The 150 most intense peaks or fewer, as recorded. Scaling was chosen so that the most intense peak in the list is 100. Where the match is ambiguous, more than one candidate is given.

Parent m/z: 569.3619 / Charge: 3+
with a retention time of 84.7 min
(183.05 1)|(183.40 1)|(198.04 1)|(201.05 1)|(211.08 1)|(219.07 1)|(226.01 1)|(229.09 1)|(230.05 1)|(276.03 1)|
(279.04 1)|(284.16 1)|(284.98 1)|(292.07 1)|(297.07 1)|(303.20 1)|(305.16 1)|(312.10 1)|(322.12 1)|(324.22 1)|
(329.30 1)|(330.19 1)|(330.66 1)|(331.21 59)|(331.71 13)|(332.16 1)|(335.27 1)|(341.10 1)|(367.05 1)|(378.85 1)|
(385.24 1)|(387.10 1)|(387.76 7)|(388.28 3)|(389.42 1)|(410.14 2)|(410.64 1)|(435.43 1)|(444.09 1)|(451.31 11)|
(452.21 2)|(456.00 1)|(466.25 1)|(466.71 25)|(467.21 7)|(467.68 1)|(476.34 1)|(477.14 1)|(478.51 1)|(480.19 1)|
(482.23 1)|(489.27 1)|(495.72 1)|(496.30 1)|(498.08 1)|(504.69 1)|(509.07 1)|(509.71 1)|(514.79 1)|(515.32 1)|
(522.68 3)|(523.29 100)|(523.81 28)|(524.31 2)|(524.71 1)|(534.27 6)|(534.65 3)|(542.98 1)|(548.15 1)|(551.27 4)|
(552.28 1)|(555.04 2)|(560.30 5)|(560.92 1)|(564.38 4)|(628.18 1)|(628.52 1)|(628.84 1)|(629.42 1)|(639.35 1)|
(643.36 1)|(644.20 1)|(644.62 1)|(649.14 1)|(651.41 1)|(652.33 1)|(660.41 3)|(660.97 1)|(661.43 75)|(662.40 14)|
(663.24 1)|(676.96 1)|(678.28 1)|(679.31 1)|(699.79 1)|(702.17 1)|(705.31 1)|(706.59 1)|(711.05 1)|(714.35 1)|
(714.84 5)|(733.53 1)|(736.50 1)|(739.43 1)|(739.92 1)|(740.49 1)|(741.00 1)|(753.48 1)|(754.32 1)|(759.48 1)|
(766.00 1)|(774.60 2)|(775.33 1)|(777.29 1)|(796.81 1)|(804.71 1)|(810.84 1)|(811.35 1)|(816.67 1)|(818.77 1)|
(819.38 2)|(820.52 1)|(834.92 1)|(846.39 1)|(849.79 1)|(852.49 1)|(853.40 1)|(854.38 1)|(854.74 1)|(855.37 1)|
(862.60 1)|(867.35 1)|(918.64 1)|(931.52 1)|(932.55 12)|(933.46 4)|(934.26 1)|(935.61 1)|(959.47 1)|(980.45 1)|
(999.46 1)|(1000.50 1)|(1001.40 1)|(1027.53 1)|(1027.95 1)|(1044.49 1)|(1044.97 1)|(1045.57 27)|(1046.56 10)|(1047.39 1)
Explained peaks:
ion	m/z
y1	451.31
y2	564.38
y3	661.43
y3++	331.21
y4++	387.76
b5	819.38
b6	932.55
b6++	466.71
b7	1045.57
b7++	523.29
y1 M+1	452.21
y3 M+1	662.40
b5 M+1	820.52
b6 M+1	933.46
b7 M+1	1046.56
Candidates:
- [TMTpro]-ITDNALIPLK[TMTpro] (99%)
Calculated monoisotopic mass: 1705.0635 Da
Share of listed intensity explained: 72%
Backbone bonds with an ion: 5 of 9
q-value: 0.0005
Observed mass: 1705.064 Da
Residues the ladder does not order: I1-A5

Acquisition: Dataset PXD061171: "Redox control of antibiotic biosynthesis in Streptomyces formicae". Derived from Streptomyces formicae. Sample details: material: whole-cell biomass; medium: SFM agar; time: 5 days growth. The sample was digested using trypsin. Instrument = Orbitrap Eclipse; fragmentation = CID. Fragment masses are of low resolution, good to about 0.5 m/z.